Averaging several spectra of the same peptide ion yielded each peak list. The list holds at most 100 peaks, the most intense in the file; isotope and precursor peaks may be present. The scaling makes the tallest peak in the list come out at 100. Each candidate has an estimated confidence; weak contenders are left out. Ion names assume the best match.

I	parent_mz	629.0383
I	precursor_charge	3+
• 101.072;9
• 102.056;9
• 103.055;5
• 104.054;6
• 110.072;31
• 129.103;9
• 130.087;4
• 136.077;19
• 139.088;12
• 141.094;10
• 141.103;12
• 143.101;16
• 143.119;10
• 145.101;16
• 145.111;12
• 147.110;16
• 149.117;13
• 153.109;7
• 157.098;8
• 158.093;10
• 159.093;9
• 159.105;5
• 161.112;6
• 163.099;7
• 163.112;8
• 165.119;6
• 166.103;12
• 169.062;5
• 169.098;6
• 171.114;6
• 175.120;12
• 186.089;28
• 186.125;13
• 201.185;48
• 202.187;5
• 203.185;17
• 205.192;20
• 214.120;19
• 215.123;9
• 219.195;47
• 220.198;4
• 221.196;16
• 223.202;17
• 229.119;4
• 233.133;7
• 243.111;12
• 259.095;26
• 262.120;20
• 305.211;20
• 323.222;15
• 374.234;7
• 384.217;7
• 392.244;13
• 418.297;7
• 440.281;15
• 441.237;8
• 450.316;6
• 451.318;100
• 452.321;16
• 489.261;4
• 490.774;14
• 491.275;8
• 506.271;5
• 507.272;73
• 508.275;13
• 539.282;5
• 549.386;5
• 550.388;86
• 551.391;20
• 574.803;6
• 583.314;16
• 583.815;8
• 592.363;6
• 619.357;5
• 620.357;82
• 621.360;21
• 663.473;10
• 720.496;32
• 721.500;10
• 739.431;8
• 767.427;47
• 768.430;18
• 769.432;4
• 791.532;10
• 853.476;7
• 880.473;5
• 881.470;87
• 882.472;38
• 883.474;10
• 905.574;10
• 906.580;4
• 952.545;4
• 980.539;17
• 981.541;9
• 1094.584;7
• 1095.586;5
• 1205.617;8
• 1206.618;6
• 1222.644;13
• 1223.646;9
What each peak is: 143.119 internal-GI-CO, 158.093 internal-NA-CO, 171.114 internal-GI, 186.089 internal-NA, 186.125 internal-NV-CO, 214.120 internal-NV, 229.119 internal-DL, 243.111 internal-NAG, 262.120 internal-FN, 305.211 whole tag, 392.244 b1+, 451.318 y1+, 452.321 y1+ iso1, 489.261 b2-H2O+, 507.272 b2+, 508.275 b2+ iso1, 550.388 y2+, 551.391 y2+ iso1, 592.363 a3+, 620.357 b3+, 621.360 b3+ iso1, 663.473 y3+, 720.496 y4+, 721.500 y4+ iso1, 739.431 a4+, 767.427 b4+, 768.430 b4+ iso1, 769.432 b4+ iso2, 791.532 y5+, 853.476 a5+, 881.470 b5+, 882.472 b5+ iso1, 883.474 b5+ iso2, 905.574 y6+, 906.580 y6+ iso1, 952.545 a6+, 980.539 b6+, 981.541 b6+ iso1, 1094.584 b7+, 1095.586 b7+ iso1, 1205.617 b9-NH3+, 1206.618 b9-NH3+ iso1, 1222.644 b9+, 1223.646 b9+ iso1
Matches: {"(itraq8)-SDLFNVNAGIVK(itraq8)": "firm"}
Chemical formula: C71[13C]14H141N21[15N]2O24; Theoretical neutral mass: 1884.0930 Da; Matched intensity: 59%; From protein: Malate dehydrogenase (mdh, P61889); Protein positions: 88-99

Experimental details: The sample originates from Escherichia coli. Frag. method: HCD.